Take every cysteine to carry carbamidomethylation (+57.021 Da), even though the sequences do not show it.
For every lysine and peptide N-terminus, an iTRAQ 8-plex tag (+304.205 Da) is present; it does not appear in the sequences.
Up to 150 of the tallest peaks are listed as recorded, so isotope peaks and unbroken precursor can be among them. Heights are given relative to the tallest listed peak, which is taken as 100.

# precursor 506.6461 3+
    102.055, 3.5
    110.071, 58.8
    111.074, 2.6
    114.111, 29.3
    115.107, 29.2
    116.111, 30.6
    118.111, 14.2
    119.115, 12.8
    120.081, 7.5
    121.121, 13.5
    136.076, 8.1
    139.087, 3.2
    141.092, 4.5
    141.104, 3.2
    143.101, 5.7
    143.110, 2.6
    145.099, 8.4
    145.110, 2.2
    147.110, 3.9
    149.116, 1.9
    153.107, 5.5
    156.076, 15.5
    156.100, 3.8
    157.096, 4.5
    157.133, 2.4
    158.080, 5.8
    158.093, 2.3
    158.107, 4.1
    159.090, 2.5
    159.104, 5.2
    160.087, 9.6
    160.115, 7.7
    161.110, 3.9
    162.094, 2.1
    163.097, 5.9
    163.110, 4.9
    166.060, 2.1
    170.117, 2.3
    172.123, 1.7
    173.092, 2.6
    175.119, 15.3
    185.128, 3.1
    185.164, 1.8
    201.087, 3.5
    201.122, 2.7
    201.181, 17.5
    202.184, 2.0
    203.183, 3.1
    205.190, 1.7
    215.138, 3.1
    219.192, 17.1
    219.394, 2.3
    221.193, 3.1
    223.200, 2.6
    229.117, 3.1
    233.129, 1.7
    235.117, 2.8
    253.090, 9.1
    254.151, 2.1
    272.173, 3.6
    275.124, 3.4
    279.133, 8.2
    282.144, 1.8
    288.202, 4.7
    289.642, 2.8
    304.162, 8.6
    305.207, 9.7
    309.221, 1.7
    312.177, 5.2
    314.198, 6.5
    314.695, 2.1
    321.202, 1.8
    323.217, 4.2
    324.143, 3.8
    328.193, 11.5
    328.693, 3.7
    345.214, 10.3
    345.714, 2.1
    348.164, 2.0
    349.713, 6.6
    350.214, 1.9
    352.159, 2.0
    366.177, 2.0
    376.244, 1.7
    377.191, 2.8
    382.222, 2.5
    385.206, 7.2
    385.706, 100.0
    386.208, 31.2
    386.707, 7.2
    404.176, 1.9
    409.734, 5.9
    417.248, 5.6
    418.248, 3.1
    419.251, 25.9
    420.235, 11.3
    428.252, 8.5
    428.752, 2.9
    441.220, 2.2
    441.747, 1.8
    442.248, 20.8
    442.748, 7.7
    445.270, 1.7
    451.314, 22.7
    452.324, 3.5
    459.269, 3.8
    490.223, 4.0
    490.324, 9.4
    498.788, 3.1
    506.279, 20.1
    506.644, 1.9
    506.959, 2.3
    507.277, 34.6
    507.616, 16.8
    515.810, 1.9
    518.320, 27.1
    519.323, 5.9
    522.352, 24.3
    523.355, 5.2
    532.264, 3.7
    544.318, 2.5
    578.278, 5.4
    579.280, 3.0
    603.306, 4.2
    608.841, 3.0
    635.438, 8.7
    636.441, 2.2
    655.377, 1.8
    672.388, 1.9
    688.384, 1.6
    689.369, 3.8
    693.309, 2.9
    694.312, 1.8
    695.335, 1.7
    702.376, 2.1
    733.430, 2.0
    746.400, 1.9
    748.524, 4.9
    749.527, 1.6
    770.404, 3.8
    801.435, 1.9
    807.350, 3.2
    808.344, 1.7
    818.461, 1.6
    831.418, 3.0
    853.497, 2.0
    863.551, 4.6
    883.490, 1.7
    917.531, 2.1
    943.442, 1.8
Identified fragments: y1 +K (451.314), y2 +A (522.352), y3 +L (635.438), y4 +L (748.524), y5 +D (863.551), b1 +N (419.251), b2 +V (518.320), b3 +H (655.377), b3++ (328.193), b4 +D (770.404), b4++ (385.706), b5 +L (883.490), b5++ (442.248), b6++ +L (498.788), b4-NH3++ (377.191), a2 (490.324), precursor+++ (506.644), LA-CO internal (157.133), LA internal (185.128), DL-CO internal (201.122), DL internal (229.117), HD internal (253.090), VHD internal (352.159), HDL internal (366.177), imm(H) (110.071), reporter (114.111), reporter (115.107), reporter (116.111), reporter (118.111), reporter (119.115), reporter (121.121), imm(H) iso1 (111.074), b3++ iso1 (328.693), b4++ iso1 (386.208), b4++ iso2 (386.707), b5++ iso1 (442.748), b2 iso1 (519.323), y2 iso1 (523.355), y3 iso1 (636.441), y4 iso1 (749.527)
Possible identities:
* NVHDLLAK: 99%
PTMs: only the fixed ones
Chemical formula: C54[13C]14H116N18[15N]2O18
Theoretical neutral mass: 1516.9187 Da
Species: Penaeus vannamei
Neutral mass: 1516.916 Da

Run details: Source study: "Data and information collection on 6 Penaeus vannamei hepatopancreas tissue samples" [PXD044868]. Taxonomy: Penaeus vannamei. Sample conditions: material: hepatopancreas; treatment: white spot syndrome virus infection; time: 12 h post infection. The peptides result from digestion with trypsin. For these measurements the instrument was Q Exactive HF.